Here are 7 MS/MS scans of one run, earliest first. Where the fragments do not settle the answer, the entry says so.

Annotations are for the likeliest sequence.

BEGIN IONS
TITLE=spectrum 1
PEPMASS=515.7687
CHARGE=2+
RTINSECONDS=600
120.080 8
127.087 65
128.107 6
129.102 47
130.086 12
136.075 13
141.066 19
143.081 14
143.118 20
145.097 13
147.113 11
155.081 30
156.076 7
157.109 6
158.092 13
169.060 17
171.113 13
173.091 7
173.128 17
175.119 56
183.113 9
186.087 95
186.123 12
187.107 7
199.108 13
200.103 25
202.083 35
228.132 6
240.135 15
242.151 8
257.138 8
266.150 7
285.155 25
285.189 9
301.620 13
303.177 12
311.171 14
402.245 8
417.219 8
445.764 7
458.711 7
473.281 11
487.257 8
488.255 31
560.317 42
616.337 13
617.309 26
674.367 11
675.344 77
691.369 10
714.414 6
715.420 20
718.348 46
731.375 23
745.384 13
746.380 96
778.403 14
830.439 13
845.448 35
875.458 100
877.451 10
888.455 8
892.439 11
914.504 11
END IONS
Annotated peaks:
746.380,y8
186.087,b2
675.344,y7
175.119,y1
560.317,y6
845.448,y9
285.155,b3
169.060,b2-NH3
158.092,a2
303.177,y3
473.281,y5
402.245,y4
228.132,internal AVG
157.109,y1-H2O
ID: ANVADSAVGAR
Confidence: 0.99
Chemical formula: C41H71N15O16; Calculated mass: 1029.5203 Da; Error: +2.4 ppm; Cleavages seen: 8 of 10; Stretches of unproven order: A1-N2, G9-A10

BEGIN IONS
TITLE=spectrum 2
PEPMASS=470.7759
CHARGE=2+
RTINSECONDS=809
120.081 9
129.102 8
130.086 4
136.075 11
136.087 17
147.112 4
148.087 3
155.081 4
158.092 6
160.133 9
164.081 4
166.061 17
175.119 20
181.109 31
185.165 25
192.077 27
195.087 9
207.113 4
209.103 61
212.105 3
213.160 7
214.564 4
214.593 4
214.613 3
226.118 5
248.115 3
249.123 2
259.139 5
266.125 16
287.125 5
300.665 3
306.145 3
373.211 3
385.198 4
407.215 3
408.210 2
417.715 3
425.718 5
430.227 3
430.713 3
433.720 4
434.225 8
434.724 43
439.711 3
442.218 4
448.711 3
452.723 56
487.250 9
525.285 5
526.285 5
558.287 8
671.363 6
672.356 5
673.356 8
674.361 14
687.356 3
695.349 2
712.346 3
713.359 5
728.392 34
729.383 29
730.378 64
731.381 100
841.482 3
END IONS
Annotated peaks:
728.392,y8
185.165,a2
487.250,y5
129.102,y1-H2O
558.287,y6
213.160,b2
671.363,y7
147.112,y1
130.086,y1-NH3
373.211,y3
841.482,y9
430.227,y4
ID: VIGIAGGPEK
Confidence: 0.90
Chemical formula: C42H73N11O13; Calculated mass: 939.5389 Da; Error: -1.8 ppm; Cleavages seen: 8 of 9; Stretches of unproven order: P8-E9

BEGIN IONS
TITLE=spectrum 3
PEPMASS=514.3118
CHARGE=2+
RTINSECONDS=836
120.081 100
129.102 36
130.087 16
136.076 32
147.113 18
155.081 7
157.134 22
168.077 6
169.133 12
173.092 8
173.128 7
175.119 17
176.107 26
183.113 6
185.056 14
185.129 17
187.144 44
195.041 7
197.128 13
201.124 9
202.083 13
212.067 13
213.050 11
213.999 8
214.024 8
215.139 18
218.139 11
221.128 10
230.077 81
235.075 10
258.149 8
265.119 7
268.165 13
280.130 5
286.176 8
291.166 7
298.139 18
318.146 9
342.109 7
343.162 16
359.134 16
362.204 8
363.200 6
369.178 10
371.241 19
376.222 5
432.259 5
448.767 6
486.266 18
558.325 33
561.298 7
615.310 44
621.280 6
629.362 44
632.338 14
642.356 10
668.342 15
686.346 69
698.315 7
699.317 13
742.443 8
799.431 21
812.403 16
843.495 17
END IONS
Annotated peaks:
629.362,y7
129.102,y1-H2O
558.325,y6
157.134,a2
147.113,y1
185.129,b2
843.495,y9
130.087,y1-NH3
268.165,b3-H2O
362.204,y4
742.443,y8
286.176,b3
291.166,y3
448.767,y10-H2O(2+)
ID: LATIAPVAGSK
Confidence: 0.99
Chemical formula: C46H82N12O14; Calculated mass: 1026.6073 Da; Error: +1.7 ppm; Cleavages seen: 7 of 10; Stretches of unproven order: L1-A2, P6-V7, G9-S10

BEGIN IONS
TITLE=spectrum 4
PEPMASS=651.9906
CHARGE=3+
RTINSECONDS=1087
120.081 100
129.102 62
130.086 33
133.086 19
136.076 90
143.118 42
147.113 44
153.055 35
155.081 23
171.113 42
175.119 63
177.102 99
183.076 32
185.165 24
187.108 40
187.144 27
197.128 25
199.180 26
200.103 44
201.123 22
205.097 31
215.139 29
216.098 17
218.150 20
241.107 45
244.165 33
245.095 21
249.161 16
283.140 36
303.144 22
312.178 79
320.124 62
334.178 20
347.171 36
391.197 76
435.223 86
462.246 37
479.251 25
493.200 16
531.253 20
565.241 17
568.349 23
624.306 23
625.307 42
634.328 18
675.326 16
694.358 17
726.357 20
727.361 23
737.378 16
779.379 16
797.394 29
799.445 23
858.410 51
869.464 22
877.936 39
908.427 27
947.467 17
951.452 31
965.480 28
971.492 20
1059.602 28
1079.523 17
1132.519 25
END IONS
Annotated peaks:
120.081,imm. F
175.119,y1
200.103,b2
877.936,y17(2+)
183.076,b2-NH3
908.427,y8
1132.519,y10
634.328,b7-H2O
ID: AQPGQVAAVSHGC[+58.0055]PSALFR
Confidence: 0.60

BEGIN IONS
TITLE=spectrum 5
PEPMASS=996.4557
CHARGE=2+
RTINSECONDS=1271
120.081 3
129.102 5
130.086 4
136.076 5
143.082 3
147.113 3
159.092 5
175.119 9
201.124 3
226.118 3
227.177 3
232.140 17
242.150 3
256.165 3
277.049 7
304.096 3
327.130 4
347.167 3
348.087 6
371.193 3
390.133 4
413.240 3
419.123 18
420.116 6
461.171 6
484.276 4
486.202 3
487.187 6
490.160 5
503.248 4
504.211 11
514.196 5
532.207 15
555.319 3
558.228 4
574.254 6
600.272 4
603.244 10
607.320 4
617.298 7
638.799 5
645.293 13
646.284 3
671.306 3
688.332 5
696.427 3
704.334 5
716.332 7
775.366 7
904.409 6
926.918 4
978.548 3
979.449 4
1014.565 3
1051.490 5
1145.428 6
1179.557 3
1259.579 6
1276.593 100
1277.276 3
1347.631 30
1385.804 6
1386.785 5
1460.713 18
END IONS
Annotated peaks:
1276.593,y12
1347.631,y13
419.123,b4
1460.713,y14
232.140,y2
532.207,b5
645.293,b6
504.211,a5
175.119,y1
775.366,y8
277.049,internal C[+58.0055]D
716.332,b7
617.298,y6
904.409,y9
348.087,internal AC[+58.0055]D
461.171,internal AC[+58.0055]DI
1259.579,y12-NH3
1051.490,y10
638.799,y12(2+)
688.332,a7
514.196,b5-H2O
704.334,y7
600.272,y6-NH3
390.133,internal C[+58.0055]DI
120.081,imm. F
413.240,internal DILA
1179.557,y11
226.118,internal PQ
304.096,b3
347.167,y3
227.177,internal IL
143.082,b2
ID: AAC[+58.0055]DILAPQFEASNGVDGR
Confidence: 0.90

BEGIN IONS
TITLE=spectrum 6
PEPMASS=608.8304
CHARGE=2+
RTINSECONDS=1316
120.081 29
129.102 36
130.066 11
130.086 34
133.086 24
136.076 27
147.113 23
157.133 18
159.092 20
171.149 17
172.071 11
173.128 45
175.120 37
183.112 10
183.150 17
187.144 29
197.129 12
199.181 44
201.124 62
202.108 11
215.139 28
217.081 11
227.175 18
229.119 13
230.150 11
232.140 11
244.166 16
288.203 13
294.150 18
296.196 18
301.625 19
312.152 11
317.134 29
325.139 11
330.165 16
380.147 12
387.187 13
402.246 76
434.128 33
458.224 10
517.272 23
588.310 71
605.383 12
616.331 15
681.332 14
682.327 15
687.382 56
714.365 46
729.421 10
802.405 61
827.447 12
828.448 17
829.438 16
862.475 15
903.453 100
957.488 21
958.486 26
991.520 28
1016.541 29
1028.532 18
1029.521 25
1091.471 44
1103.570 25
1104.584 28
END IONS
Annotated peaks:
903.453,y9
402.246,y4
588.310,y6
201.124,b2
802.405,y8
687.382,y7
173.128,a2
175.120,y1
1016.541,y10
1103.570,y11
517.272,y5
296.196,b3-H2O
330.165,internal LTD
387.187,internal TDVA
232.140,y2
183.112,b2-H2O
ID: LSLTDVADGIGR
Confidence: 0.99
Chemical formula: C51H89N15O19; Calculated mass: 1215.6459 Da; Error: +0.3 ppm; Cleavages seen: 10 of 11; Stretches of unproven order: G9-I10

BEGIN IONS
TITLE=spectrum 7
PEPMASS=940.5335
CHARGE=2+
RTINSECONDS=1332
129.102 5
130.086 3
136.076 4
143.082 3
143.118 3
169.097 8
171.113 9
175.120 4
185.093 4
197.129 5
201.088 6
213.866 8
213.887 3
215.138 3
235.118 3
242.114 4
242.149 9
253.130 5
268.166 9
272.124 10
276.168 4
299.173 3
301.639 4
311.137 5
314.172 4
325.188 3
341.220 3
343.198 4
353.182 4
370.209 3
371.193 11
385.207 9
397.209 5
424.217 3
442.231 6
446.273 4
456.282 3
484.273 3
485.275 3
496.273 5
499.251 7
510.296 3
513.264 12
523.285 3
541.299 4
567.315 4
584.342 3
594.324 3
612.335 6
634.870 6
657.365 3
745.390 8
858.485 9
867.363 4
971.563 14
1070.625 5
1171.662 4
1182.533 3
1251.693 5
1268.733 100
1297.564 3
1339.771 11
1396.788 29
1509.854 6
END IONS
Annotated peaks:
1268.733,y12
1396.788,y14
971.563,y9
371.193,b4
1339.771,y13
272.124,internal AAE
858.485,y8
385.207,internal AAEL
242.149,b3
171.113,b2
169.097,internal AP
745.390,y7
201.088,internal AE
634.870,y12(2+)
612.335,b7
197.129,internal IT-H2O
1070.625,y10
1251.693,y12-NH3
276.168,y2
314.172,internal AEL
353.182,b4-H2O
175.120,y1
446.273,y4
541.299,b6
343.198,a4
523.285,b6-H2O
456.282,a5
143.118,a2
341.220,internal LIN
584.342,a7
143.082,internal AA
484.273,b5
215.138,internal IT
594.324,b7-H2O
ID: VAAELGAPTVLINNAGITR
Confidence: 0.99
Chemical formula: C82H142N24O26; Calculated mass: 1879.0527 Da; Error: -0.1 ppm; Cleavages seen: 13 of 18; Stretches of unproven order: V1-A2, P8-T9, N13-A15, G16-I17

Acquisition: Digestion: trypsin. The mass spectrometer used was Q Exactive HF, with HCD as the fragmentation method.